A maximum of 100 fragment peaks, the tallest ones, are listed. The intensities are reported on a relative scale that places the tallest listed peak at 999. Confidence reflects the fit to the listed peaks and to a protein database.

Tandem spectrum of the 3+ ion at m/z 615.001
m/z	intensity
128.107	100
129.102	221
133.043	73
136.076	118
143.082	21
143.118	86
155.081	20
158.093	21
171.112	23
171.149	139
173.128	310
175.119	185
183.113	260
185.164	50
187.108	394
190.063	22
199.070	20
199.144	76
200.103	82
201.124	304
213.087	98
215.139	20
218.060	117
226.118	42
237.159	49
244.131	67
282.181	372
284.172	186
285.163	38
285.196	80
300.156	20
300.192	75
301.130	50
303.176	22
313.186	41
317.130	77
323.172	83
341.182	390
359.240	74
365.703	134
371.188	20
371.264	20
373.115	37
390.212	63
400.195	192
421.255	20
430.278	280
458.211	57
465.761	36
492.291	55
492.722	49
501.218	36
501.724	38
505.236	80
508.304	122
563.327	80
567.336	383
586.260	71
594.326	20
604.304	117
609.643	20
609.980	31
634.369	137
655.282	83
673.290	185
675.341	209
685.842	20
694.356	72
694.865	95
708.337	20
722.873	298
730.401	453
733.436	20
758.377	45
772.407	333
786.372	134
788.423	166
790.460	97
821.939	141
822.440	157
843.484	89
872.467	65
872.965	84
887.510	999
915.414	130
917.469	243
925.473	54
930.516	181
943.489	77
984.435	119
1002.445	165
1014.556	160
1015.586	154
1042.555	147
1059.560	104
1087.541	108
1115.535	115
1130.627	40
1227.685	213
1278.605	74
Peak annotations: 133.043 -> C(cam) immonium | 158.093 -> y1-NH3 | 173.128 -> a2 | 175.119 -> y1 | 183.113 -> b2-H2O | 201.124 -> b2 | 282.181 -> b3-H2O | 300.192 -> b3 | 313.186 -> int. VAAA | 317.130 -> int. VGC[Carbamidomethyl] | 341.182 -> int. PDK | 373.115 -> int. C[Carbamidomethyl]PD | 421.255 -> y3 | 492.291 -> y4 | 508.304 -> y10++ | 563.327 -> y5 | 594.326 -> int. PDKPGV | 634.369 -> y6 | 685.842 -> y13-NH3++ | 694.356 -> y13++ | 722.873 -> y14++ | 733.436 -> y7 | 772.407 -> y15++ | 790.460 -> y8 | 821.939 -> y16++ | 822.440 -> y16++ isotope | 872.467 -> y17++ | 872.965 -> y17++ isotope | 887.510 -> y9 | 1130.627 -> y11 | 1227.685 -> y12
Suggested sequence: VTVVGC[Carbamidomethyl]PDKPGVAAAVFR - high
Modified residues: carbamidomethylation on C6
Calculated monoisotopic mass: 1841.9822 Da
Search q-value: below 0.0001
Observed mass: 1841.981 Da
Order taken from the database: V16-F17

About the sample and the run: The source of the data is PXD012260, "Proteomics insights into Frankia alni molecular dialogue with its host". Sample: Frankia alni ACN14a. Experimental condition: strain: ACN14a. Cleaved with trypsin. The measurements were made on Q Exactive.